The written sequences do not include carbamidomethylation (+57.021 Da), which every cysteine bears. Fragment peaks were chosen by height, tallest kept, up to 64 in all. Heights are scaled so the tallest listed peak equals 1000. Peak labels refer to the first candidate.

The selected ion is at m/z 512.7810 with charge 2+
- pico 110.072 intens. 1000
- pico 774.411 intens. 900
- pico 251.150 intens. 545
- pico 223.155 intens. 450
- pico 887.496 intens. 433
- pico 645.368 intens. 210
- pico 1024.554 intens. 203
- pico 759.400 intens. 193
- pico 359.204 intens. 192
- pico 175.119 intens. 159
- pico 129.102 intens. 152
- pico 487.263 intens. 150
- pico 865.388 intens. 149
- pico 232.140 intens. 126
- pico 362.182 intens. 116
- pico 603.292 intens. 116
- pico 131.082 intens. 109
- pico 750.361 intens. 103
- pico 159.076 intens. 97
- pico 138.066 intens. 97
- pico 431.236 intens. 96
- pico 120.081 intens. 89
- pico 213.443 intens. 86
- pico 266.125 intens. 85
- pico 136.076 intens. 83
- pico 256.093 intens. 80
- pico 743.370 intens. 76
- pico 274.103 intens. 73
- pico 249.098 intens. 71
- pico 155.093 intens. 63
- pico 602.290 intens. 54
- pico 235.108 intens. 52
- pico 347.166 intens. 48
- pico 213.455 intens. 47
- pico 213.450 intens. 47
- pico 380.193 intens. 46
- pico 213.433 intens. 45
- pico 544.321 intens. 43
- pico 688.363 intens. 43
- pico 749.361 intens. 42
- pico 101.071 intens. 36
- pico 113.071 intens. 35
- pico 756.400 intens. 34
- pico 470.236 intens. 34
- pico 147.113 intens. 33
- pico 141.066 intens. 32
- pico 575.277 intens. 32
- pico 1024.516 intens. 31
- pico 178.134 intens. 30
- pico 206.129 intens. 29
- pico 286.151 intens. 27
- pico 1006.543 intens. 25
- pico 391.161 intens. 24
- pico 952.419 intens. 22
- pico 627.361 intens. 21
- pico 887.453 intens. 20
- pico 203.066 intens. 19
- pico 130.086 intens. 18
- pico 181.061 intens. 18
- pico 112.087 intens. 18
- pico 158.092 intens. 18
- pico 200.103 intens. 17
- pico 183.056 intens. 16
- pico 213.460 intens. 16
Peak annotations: 175.119 is y(1) +R | 431.236 is y(4) +GAQ | 544.321 is y(5) +L | 645.368 is y(6) +T | 774.411 is y(7) +E | 887.496 is y(8) +L | 251.150 is b(2) +HL | 380.193 is b(3) +E | 158.092 is y(1)-NH3 | 286.151 is y(2)-NH3 | 627.361 is y(6)-H2O | 756.400 is y(7)-H2O | 362.182 is b(3)-H2O | 223.155 is a(2) | 1024.554 is prec | 200.103 is AQ internal | 101.071 is imm Q | 110.072 is imm H | 112.087 is imm R-NH3
Leading candidate: HLETLGAQR
Reliability: near certain
Modified residues: none; Calculated mass: 1023.5461 Da; Explained intensity: 59%; Observed mass: 1023.547 Da

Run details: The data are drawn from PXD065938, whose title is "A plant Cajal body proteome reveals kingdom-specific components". Sample origin: Nicotiana benthamiana. Experimental condition: material: leaf; extract: streptavidin-enriched biotinylated proteins; treatment: biotin labelling; method: Q Exactive HF, top7; pooled peak list. The enzyme used for digestion was trypsin. Fragment m/z values are singly charged equivalents where a charge could be assigned, and as recorded otherwise.